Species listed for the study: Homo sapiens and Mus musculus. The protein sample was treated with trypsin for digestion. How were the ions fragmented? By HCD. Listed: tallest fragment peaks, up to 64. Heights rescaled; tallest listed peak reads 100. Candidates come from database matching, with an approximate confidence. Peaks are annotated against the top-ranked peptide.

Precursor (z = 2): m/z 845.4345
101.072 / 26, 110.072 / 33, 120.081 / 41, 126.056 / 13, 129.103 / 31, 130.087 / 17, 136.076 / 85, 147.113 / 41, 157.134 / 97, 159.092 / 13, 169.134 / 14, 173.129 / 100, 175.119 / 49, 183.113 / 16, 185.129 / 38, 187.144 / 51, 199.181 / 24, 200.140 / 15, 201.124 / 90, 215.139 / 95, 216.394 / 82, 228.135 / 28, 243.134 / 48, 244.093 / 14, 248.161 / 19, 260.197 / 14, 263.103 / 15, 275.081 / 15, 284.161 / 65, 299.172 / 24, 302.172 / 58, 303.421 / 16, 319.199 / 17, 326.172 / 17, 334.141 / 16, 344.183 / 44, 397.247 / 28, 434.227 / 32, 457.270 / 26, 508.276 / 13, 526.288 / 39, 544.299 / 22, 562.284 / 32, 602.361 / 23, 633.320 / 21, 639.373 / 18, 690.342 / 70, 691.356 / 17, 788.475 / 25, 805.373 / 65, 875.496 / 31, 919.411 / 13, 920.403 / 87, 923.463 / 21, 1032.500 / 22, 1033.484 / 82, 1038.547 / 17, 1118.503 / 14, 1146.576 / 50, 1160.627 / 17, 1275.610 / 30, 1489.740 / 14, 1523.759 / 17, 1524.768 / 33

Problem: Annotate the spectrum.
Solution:
129.10 → y1-H2O
130.09 → y1-NH3
147.11 → y1
173.13 → a2
183.11 → b2-H2O
187.14 → int TL-CO
201.12 → b2
215.14 → int TL
243.13 → int LE
244.09 → int N[+0.9840]GA
248.16 → y2
284.16 → b3-H2O
302.17 → b3
319.20 → y3
326.17 → int TLE-H2O
344.18 → int TLE
397.25 → b4-H2O
434.23 → y4
457.27 → int TLEL
526.29 → b5-H2O
544.30 → b5
562.28 → y6
633.32 → y7
639.37 → b6-H2O
690.34 → y8
805.37 → y9
920.40 → y10
1033.48 → y11
1146.58 → y12
1275.61 → y13
1489.74 → y15

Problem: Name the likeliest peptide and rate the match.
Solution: TVTLELLDN[+0.9840]GAGADATK
Confidence: 99%
Competing matches: none in contention